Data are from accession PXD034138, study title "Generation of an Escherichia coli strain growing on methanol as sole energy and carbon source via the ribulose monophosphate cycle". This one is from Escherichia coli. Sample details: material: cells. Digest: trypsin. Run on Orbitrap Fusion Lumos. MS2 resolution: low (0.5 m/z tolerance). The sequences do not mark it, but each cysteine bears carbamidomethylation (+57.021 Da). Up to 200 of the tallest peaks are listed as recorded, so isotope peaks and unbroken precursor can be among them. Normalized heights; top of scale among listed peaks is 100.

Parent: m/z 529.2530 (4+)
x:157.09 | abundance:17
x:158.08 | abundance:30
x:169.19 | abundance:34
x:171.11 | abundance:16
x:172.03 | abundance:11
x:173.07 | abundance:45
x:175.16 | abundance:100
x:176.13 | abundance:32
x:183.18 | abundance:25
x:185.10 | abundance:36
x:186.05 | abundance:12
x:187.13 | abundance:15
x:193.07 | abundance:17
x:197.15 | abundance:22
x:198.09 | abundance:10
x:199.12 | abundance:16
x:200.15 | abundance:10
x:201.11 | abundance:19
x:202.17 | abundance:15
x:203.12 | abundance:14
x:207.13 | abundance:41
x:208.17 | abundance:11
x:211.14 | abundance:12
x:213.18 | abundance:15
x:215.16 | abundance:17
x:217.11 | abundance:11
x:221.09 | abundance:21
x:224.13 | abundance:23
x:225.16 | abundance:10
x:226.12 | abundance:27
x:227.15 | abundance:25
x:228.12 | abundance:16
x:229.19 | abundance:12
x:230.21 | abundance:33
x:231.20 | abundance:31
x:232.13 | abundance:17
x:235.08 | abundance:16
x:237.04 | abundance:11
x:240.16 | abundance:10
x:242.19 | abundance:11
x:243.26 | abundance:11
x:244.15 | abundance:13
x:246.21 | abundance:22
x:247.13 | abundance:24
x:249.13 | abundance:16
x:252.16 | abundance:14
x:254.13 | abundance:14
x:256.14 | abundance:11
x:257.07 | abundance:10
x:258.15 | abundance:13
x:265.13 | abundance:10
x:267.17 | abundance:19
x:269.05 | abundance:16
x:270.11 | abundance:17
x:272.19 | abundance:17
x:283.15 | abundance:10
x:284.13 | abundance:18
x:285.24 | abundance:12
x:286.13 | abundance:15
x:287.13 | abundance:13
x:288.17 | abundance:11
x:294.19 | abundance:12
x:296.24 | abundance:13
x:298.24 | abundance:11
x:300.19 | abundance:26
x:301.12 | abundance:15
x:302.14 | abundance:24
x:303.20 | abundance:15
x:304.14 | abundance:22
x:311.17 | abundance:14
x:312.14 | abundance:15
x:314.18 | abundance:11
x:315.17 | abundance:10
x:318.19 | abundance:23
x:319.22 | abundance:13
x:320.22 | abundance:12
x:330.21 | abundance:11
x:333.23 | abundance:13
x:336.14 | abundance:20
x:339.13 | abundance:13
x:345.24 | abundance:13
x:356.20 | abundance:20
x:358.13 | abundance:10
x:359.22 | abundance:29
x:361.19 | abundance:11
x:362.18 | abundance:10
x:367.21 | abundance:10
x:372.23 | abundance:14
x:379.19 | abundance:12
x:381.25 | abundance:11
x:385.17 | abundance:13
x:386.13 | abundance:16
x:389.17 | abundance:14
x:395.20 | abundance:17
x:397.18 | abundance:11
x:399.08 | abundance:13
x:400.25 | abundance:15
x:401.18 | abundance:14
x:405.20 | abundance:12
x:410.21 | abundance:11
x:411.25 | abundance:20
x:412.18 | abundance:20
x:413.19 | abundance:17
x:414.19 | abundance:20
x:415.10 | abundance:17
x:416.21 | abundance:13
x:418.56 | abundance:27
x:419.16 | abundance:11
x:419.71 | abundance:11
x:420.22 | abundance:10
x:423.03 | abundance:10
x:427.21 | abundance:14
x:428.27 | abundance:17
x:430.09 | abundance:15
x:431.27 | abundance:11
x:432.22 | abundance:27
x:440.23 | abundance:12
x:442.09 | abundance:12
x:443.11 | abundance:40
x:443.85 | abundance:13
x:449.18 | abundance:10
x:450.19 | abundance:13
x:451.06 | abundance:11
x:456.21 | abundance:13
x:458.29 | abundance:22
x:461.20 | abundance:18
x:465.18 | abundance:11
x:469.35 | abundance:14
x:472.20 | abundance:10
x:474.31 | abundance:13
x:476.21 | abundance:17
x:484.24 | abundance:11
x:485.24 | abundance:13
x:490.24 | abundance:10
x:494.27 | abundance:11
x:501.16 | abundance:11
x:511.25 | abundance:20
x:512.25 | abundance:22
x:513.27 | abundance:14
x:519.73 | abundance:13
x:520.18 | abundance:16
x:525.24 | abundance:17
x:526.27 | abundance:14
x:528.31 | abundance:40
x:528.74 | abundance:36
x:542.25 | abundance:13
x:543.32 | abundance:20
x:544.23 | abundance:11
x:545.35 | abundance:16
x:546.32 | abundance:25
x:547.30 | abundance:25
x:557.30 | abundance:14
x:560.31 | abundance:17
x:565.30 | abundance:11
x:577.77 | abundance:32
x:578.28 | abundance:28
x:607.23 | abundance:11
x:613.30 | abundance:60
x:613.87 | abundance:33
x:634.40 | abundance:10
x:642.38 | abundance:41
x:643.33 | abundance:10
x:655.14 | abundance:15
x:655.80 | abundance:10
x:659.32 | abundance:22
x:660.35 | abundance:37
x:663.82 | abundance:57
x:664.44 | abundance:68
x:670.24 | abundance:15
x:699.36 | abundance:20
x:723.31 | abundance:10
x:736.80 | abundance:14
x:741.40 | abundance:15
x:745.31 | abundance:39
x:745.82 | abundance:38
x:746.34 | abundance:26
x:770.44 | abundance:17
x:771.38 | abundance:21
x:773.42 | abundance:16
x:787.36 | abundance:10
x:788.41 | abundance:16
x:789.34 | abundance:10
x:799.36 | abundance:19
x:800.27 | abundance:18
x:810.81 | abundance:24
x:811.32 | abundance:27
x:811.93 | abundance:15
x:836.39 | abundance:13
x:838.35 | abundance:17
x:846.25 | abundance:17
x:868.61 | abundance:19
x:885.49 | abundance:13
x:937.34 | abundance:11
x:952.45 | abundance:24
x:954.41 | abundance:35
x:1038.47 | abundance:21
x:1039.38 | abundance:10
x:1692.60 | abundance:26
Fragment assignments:
175.16: y1
432.22: y3
560.31: y4
954.41: y7
577.77: y9++
613.30: y10++
663.82: y11++
443.11: y11+++
745.31: y12++
494.27: b5
788.41: b7
294.19: a3
157.09: b2-H2O or y1-H2O
789.34: b7 13C
Proposed peptide: SSFTAMYTAVTTHRQPCR
Reliability: near certain, 99%
Mods: only the fixed ones | Formula: C89H140N28O28S2 | Explained intensity: 13% | Bond coverage: 9 of 17 | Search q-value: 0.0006 | Protein: Glutathione reductase (gor, P06715) | Position in protein: 373-390 | Species: Escherichia coli | Precursor neutral mass: 2112.983 Da | Order not fixed by the main ion series: S1-A5, V10-T11, T12-R14, P16-C17